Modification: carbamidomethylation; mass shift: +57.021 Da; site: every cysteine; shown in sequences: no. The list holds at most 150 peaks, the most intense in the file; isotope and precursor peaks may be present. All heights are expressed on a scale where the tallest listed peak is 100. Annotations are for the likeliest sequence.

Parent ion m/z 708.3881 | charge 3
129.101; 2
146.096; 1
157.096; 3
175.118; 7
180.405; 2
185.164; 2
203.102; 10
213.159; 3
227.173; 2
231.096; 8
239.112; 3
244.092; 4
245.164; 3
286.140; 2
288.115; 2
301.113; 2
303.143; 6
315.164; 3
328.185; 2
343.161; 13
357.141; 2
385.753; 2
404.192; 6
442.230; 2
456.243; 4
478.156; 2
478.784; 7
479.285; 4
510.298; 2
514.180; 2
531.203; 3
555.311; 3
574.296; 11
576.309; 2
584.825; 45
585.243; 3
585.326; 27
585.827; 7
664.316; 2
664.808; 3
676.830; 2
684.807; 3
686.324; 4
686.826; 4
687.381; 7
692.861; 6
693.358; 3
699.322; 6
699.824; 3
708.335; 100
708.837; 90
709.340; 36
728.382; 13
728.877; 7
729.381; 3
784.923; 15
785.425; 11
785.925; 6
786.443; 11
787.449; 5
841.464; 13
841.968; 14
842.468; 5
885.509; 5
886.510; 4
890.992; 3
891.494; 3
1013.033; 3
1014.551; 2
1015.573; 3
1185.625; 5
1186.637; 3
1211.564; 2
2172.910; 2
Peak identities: y1 (175.118), y7^2+ (385.753), y9^2+ (478.784), y11^2+ (584.825), y13^2+ (692.861), y14^2+ (728.382), y15^2+ (784.923), y16^2+ (841.464), y17^2+ (890.992), b2 (157.096), b4 (343.161), b5 (442.230), b6 (555.311), y11-NH3^2+ (576.309), a2 (129.101), a4 (315.164), internal VL-CO (185.164), internal VL (213.159), internal LI (227.173), internal GAD (244.092), internal ADV (286.140), internal DVL (328.185), y9^2+ M+1 (479.285), y11^2+ M+1 (585.326), y11^2+ M+2 (585.827), y13^2+ M+1 (693.358), y14^2+ M+1 (728.877), y14^2+ M+2 (729.381), y15^2+ M+1 (785.425), y15^2+ M+2 (785.925), y16^2+ M+1 (841.968), y16^2+ M+2 (842.468), y17^2+ M+1 (891.494)
Hits:
  VGADVLIATDPDADRLGVAVR	0.99
Modified residues: none | Precursor error: +2.0 ppm | Explained intensity: 39% | Cleavages seen: 10 of 20 | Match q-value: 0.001 | Residues whose order the peaks leave open: V1-G2, A3-D4, T9-D10, P11-D12, A13-D14, R15-V20

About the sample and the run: The proteins were cleaved with trypsin. Fragmentation was carried out by HCD, with Q Exactive HF as the instrument.